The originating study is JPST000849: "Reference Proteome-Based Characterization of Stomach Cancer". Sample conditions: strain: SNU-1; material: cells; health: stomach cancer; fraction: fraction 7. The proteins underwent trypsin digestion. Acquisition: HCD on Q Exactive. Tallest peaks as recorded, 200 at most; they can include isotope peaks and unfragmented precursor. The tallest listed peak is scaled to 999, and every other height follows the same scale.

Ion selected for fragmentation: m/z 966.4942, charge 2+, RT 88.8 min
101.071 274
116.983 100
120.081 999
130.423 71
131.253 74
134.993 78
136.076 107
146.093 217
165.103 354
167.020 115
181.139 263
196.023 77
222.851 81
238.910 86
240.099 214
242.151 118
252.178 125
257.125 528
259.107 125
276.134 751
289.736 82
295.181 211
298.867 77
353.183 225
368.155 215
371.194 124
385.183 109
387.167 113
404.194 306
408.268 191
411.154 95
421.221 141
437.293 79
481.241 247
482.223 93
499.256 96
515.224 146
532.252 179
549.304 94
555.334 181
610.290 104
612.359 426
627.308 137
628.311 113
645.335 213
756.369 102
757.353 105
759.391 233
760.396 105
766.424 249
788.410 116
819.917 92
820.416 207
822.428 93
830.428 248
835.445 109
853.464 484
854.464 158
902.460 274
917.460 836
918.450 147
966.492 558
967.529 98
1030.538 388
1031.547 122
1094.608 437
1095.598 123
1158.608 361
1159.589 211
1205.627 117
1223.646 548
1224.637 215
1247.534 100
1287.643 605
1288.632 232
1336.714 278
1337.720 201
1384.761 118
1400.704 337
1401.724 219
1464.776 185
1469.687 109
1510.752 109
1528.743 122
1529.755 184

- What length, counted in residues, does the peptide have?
  16 residues long.

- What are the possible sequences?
  FQQQLEQLSAM(ox)GFLNR(+6)
Conf.: secure

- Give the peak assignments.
  101.071,Q immonium
120.081,F immonium
181.139,y1
242.151,internal QL
257.125,internal QQ
259.107,b2-17
276.134,b2
295.181,y2
353.183,internal QLE-18
371.194,internal QLE
385.183,internal QQQ
387.167,b3-17
404.194,b3
408.268,y3
515.224,b4-17
532.252,b4
555.334,y4
612.359,y5
645.335,b5
756.369,b6-18
757.353,b6-17
759.391,y6
760.396,y6 iso1
766.424,y7-64
819.917,y14-18(2+)
820.416,y14-17(2+)
830.428,y7
853.464,y8-64
854.464,y8-64 iso1
917.460,y8
966.492,parent(2+)
1030.538,y9
1031.547,y9 iso1
1094.608,y10-64
1158.608,y10
1223.646,y11-64
1287.643,y11

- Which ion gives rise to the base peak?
  The peak at m/z 120.081 is F immonium: the immonium ion of phenylalanine.